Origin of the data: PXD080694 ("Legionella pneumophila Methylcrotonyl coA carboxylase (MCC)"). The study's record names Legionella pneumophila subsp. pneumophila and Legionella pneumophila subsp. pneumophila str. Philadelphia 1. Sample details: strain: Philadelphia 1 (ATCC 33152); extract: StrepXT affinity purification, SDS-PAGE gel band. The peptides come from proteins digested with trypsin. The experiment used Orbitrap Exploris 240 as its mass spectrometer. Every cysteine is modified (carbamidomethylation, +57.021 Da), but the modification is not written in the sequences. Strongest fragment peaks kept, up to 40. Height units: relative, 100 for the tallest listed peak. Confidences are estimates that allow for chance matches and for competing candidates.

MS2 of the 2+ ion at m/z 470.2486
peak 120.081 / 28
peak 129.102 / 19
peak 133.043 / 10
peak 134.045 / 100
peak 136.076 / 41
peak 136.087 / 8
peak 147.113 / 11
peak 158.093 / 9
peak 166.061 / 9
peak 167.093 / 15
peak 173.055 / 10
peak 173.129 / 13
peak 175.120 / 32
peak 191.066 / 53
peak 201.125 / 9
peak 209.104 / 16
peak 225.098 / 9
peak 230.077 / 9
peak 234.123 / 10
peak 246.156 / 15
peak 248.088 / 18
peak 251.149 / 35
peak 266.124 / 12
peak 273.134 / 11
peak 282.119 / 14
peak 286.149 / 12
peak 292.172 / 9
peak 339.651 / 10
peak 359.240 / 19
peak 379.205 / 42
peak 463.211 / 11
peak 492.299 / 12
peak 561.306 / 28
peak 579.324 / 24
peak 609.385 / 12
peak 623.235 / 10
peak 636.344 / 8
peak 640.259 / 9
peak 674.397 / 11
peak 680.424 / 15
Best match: IHQISLGGD
Estimated probability: 99%
Modifications: none | Chemical formula: C40H66N12O14 | Calculated mass: 938.4821 Da | Precursor mass error: +0.5 ppm | Matched intensity: 50% | Cleavages seen: 7 of 8
Fragment annotation:
134.045  y1
173.055  y2-H2O
173.129  internal IS-CO
191.066  y2
201.125  internal IS
230.077  y3-H2O
248.088  y3
251.149  b2
266.124  internal HQ
379.205  b3
492.299  b4
561.306  b5-H2O
579.324  b5
674.397  b6-H2O